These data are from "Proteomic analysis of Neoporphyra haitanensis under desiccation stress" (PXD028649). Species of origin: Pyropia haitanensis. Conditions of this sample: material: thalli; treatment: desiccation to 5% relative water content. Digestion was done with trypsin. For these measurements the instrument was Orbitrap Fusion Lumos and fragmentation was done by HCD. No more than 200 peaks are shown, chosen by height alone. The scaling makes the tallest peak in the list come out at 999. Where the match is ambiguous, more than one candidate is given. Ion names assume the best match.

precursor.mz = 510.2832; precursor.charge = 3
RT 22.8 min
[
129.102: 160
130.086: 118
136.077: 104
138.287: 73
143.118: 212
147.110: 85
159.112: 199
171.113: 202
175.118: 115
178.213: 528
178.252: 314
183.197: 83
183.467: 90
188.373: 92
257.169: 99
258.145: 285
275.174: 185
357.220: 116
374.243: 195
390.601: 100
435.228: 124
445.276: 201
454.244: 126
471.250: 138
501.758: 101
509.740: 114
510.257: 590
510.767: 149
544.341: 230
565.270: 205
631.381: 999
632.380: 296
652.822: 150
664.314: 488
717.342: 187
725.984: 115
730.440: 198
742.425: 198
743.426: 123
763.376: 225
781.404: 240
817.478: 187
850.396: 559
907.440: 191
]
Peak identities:
  147.110 y1 +K
  275.174 y2 +Q
  374.243 y3 +V
  445.276 y4 +A
  544.341 y5 +V
  631.381 y6 +S
  730.440 y7 +V
  817.478 y8 +S
  471.250 b5
  129.102 y1-H2O
  130.086 y1-NH3
  258.145 y2-NH3
  357.220 y3-NH3
  632.380 y6 iso1
Potential peptides: {"QALGTPGSSVSVAVQK": "very strong"}
Modified residues: none | Error: +1.4 ppm | Matched intensity: 36% | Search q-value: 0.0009 | Order not shown by the fragments: Q1-T5, P6-S8